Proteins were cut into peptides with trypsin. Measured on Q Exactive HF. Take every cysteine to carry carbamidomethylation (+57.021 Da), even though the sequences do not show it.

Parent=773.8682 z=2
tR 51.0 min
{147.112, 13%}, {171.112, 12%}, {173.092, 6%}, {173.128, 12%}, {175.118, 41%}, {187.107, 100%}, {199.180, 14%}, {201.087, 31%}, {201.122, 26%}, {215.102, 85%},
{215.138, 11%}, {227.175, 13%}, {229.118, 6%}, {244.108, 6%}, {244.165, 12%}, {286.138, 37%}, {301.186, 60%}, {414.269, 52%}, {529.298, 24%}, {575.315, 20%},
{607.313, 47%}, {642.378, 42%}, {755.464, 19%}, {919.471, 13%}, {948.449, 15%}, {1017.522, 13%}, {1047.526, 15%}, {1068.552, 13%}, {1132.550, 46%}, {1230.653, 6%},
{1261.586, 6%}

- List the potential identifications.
  DVAEDDM(ox)ILDIGPK
Confidence: 99%

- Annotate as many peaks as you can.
  y1 at 147.112; y2 at 244.165; y3 at 301.186; y4 at 414.269; y5 at 529.298; y6 at 642.378; y7 at 755.464; y9 at 1017.522; y10 at 1132.550; y11 at 1261.586; b2 at 215.102; b3 at 286.138; y10-CH4SO at 1068.552; a2 at 187.107; internal VA at 171.112; internal AE-CO at 173.092; internal IL-CO at 199.180; internal AE at 201.087; internal LD-CO at 201.122; internal IL at 227.175; internal LD at 229.118

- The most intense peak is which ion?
  The peak at m/z 187.107 belongs to a2, i.e. the first 2 residues (DV), charge 1+, minus CO.

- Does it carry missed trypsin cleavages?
  No, none.

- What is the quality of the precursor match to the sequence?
  The error is -0.9 ppm relative to the theoretical m/z of 773.8689.